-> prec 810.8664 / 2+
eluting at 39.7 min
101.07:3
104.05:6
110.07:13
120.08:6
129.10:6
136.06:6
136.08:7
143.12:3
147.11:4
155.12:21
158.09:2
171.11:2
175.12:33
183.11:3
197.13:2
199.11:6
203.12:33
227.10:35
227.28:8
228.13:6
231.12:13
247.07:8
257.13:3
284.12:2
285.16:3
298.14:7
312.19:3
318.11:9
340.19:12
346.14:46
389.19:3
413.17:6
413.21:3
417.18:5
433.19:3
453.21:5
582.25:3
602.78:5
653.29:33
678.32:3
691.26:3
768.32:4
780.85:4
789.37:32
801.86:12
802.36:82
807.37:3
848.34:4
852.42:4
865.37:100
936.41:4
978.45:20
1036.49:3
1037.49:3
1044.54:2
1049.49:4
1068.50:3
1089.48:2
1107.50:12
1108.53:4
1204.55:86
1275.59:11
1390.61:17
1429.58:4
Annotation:
175.12 → y1
453.21 → y3
582.25 → y4
653.29 → y5
768.32 → y6
865.37 → y7
433.19 → y7^2+
978.45 → y8
1107.50 → y9
1204.55 → y10
602.78 → y10^2+
1275.59 → y11
1390.61 → y12
231.12 → b2
346.14 → b3
417.18 → b4
158.09 → y1-NH3
848.34 → y7-NH3
1089.48 → y9-H2O
203.12 → a2
389.19 → a4
801.86 → parent-H2O^2+
802.36 → parent-NH3^2+
199.11 → int PE-CO
227.10 → int PE
247.07 → int MD
284.12 → int DAP
298.14 → int APE
318.11 → int MDA
340.19 → int PEI
413.17 → int DAPE
691.26 → int PDAEYD
104.05 → imm M
136.08 → imm Y
Proposed sequence: VMDAPEIPDAEYDR - firm
Chemical formula: C69H105N17O26S
Calculated mass: 1619.7137 Da
Precursor mass error: +2.8 ppm
Matched intensity: 79%
Precursor neutral mass: 1619.718 Da

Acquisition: Enzyme used for proteolysis: trypsin. How were the ions fragmented? By HCD.